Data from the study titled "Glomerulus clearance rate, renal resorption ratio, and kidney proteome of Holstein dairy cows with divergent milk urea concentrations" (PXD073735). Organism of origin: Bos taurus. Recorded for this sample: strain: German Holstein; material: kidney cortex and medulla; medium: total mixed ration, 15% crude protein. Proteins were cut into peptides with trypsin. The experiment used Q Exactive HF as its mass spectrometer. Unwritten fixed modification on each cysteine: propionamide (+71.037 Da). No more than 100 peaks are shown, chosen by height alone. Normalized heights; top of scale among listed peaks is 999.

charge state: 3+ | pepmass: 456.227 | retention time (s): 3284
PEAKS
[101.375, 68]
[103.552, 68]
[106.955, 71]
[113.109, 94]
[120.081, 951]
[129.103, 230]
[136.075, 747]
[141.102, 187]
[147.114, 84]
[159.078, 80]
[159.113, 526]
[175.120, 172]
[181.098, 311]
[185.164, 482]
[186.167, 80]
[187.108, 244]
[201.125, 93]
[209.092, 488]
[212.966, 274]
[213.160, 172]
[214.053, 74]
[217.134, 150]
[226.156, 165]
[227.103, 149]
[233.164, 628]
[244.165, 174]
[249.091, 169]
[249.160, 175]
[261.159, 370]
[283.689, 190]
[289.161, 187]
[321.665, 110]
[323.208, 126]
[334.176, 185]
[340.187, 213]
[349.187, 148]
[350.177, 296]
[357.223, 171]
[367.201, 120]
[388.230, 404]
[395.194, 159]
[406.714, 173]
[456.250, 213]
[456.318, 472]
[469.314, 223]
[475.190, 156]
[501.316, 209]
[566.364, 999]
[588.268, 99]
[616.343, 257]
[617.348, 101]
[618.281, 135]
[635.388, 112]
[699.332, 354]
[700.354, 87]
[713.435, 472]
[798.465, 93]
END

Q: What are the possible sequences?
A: {"TM(ox)PELYDLVNR": "99%"}

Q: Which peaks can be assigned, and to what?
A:
| m/z | ion |
|---|---|
| 136.075 | imm. Y |
| 175.120 | y1 |
| 249.091 | b2 |
| 289.161 | y2 |
| 388.230 | y3 |
| 475.190 | b4 |
| 501.316 | y4 |
| 588.268 | b5 |
| 616.343 | y5 |
| 617.348 | y5 isotope |